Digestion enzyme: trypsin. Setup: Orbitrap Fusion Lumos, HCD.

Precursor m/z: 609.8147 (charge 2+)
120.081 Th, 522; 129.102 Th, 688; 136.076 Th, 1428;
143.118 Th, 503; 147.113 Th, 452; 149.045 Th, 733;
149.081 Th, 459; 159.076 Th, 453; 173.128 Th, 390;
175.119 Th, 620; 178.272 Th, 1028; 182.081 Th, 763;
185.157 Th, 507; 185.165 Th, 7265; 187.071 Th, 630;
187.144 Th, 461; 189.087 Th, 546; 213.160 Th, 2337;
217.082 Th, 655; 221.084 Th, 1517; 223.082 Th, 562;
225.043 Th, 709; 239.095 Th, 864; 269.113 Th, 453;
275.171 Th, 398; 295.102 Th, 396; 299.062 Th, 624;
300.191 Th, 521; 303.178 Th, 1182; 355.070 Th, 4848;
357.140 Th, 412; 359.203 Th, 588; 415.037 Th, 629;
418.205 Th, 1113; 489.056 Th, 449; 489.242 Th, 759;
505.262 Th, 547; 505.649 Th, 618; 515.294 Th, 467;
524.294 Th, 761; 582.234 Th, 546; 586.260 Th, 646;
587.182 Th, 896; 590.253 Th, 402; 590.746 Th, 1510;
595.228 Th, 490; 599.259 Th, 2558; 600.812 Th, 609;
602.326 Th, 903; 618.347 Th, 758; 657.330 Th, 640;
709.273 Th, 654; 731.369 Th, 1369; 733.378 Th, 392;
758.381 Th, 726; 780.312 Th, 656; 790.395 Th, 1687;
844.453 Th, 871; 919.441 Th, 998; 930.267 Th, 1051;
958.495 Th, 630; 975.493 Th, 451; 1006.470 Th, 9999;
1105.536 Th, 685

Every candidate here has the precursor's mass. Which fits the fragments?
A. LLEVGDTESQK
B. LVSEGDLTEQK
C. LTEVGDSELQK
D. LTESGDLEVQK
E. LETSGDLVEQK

B; LVSEGDLTEQK. Series b and y, matched ions: 3 for A, 11 for B, 3 for C, 3 for D and 3 for E.

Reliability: 0.99
Explained peaks:
147.11 → y1
275.17 → y2
505.26 → y4
618.35 → y5
733.38 → y6
790.40 → y7
919.44 → y8
1006.47 → y9
1105.54 → y10
213.16 → b2
300.19 → b3
129.10 → y1-H2O
185.17 → a2
600.81 → p-H2O 2+